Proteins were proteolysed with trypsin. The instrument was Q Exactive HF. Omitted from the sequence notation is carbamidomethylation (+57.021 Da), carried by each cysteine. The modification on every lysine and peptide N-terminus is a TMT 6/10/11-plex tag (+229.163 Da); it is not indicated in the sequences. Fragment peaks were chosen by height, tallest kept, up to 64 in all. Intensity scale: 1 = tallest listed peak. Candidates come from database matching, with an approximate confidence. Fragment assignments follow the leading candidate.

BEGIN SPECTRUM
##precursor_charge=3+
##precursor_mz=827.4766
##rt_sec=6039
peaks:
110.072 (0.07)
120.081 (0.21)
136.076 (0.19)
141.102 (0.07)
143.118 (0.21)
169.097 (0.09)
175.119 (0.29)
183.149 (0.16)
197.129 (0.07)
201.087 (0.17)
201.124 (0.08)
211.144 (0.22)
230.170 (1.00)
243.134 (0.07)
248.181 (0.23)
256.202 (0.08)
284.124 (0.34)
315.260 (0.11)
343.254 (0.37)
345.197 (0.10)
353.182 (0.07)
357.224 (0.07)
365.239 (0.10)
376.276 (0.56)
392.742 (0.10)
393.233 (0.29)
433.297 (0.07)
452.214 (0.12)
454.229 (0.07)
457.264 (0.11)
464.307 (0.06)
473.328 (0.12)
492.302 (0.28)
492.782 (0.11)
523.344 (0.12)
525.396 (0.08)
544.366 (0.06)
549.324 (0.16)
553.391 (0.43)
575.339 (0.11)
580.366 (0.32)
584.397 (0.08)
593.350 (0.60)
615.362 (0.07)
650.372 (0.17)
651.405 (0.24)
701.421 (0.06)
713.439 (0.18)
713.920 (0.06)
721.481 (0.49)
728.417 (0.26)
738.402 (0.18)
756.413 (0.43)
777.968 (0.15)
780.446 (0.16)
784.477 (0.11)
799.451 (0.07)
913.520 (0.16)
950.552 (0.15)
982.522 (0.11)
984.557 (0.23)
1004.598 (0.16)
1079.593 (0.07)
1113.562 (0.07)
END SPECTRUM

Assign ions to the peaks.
[(376.276, "y1+ +K"), (523.344, "y2+ +F"), (580.366, "y3+ +G"), (651.405, "y4+ +A"), (780.446, "y5+ +E"), (950.552, "y7+ +GL"), (1079.593, "y8+ +E"), (343.254, "b1+ +I"), (553.391, "b3+ +PI"), (721.481, "b5+ +PA"), (1004.598, "b8+ +PAD"), (315.260, "a1+"), (525.396, "a3+"), (284.124, "internal PAD"), (452.214, "internal PAPAD"), (454.229, "internal PADLG"), (120.081, "immonium F"), (230.170, "tag ion")]

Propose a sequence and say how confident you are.
#1 IPIPAPADLGNLEGLEAGFK - confident, 99%

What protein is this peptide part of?
Protochlorophyllide reductase (SEA0022, Q935X4), residues 157 to 176; it is shared, with other genes numbering 1.

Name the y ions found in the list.
y1, y2, y3, y4, y5, y7 and y8.